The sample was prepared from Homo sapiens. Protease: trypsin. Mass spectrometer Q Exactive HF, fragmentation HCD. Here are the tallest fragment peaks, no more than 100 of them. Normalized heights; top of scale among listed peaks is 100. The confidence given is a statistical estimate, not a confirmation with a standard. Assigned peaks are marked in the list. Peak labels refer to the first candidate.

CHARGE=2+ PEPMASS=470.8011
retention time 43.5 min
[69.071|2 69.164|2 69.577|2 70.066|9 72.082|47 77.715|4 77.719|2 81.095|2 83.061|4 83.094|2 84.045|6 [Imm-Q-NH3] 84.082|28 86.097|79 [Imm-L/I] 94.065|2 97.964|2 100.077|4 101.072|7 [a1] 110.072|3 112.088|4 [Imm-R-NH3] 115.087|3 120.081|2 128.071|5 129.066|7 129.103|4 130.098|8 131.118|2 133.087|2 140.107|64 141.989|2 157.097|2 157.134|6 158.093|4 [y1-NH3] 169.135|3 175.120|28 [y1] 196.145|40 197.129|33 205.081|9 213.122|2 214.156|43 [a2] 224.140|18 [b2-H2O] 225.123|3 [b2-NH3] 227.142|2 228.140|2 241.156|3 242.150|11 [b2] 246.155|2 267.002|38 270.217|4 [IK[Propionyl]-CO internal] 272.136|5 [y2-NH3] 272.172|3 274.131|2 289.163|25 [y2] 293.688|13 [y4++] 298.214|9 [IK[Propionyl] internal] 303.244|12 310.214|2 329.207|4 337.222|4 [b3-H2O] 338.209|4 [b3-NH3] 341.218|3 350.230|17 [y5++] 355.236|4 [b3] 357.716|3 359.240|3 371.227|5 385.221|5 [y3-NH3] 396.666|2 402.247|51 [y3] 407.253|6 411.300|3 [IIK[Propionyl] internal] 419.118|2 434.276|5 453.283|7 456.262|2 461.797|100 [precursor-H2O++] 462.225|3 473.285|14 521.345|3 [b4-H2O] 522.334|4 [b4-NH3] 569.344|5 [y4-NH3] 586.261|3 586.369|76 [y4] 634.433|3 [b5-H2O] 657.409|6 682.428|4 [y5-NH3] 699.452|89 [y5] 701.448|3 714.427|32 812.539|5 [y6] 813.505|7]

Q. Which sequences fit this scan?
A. QIIK[Propionyl]LNR (90%)